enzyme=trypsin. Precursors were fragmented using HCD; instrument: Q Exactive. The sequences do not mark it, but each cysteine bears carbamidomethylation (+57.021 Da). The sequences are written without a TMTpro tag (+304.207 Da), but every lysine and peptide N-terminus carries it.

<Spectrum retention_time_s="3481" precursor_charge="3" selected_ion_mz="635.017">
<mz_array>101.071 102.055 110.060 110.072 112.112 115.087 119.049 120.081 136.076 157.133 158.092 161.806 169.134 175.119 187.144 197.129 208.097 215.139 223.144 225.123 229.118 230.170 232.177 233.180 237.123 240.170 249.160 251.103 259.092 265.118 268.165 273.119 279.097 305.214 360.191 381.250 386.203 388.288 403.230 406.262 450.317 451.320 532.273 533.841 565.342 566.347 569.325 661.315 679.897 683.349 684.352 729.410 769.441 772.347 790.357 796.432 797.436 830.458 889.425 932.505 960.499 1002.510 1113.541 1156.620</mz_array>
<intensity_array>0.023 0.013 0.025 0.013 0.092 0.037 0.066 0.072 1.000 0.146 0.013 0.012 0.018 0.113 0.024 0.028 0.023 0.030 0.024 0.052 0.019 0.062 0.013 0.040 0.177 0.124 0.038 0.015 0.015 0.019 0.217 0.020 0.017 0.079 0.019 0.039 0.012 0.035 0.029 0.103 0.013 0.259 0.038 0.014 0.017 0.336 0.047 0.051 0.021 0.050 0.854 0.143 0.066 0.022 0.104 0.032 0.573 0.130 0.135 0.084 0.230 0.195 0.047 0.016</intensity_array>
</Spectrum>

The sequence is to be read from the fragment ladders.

The precursor at m/z 635.017, charge 3+, has a neutral mass of 1902.029 Da.

The y-ion series, read from the C-terminus, with a start of 19.018 (water plus a proton):
y1 451.320: +432.302 = K(+304.21)
y2 566.347: +115.027 = D
y3 729.410: +163.063 = Y
y4 830.458: +101.048 = T
From the last y ion to the whole peptide (MH+): 1072.58 = an unread stretch

b series | from N-terminus | start H+ (1.007):
b1 406.262: +405.255 = T with the terminal +304.21
b2 569.325: +163.063 = Y
b3 684.352: +115.027 = D
b4 797.436: +113.084 = L/I
b5 960.499: +163.063 = Y

Between the cleavages of b 960.499 and y 830.458, by the precursor mass: 113.09 = L/I

Matched peptide: TYDLYITYDK. Calculated mass: 1902.027 Da. Note that the steps do not separate L from I.

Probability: 0.99
Ion assignments:
136.076  immonium Y
684.352  b3
797.436  b4
566.347  y2
451.320  y1
960.499  b5
237.123  internal-TY-CO
729.410  y3
830.458  y4
406.262  b1
932.505  a5
305.214  whole tag
769.441  a4
569.325  b2
215.139  internal-IT
197.129  internal-IT-H2O
187.144  internal-IT-CO
229.118  internal-DL
265.118  internal-TY
279.097  internal-YD
1156.620  b7-H2O
251.103  internal-YD-CO